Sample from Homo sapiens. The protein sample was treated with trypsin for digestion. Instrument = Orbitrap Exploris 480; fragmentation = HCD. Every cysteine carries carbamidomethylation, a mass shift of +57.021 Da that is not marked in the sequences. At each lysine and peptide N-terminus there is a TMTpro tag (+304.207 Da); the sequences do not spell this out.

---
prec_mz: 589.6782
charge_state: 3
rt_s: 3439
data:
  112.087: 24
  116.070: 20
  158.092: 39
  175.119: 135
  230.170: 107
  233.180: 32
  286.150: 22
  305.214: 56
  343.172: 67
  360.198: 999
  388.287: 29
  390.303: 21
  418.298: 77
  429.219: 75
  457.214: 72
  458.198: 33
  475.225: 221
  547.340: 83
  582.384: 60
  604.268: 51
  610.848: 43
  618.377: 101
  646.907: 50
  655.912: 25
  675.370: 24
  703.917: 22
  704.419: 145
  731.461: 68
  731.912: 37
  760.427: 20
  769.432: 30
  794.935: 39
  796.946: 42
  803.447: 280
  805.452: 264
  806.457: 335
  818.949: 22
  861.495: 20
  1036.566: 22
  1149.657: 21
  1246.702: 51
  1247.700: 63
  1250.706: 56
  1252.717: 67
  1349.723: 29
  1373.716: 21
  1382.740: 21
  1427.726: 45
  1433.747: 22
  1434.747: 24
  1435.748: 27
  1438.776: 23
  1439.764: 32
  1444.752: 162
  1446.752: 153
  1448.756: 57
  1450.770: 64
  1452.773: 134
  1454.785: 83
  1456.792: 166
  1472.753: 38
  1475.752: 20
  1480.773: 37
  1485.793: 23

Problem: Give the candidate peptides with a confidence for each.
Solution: LEALKEN[Deamidated]GGAR
Confidence: 0.99

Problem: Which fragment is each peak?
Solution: 175.12 y1 +R, 360.20 y4 +GGA, 475.23 y5 +N[Deamidated], 604.27 y6 +E, 1036.57 y7 +K, 1149.66 y8 +L, 610.85 y9^2 +A, 1349.72 y10 +E, 675.37 y10^2, 418.30 b1 +L, 547.34 b2 +E, 618.38 b3 +A, 731.46 b4 +L, 582.38 b5^2 +K, 646.91 b6^2 +E, 704.42 b7^2 +N[Deamidated], 158.09 y1-NH3, 286.15 y3-NH3, 343.17 y4-NH3, 458.20 y5-NH3, 390.30 a1, 112.09 R-NH3 immonium, 305.21 cleaved tag

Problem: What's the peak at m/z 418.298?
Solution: m/z 418.298 corresponds to b1, i.e. the first residue (L), charge 1+.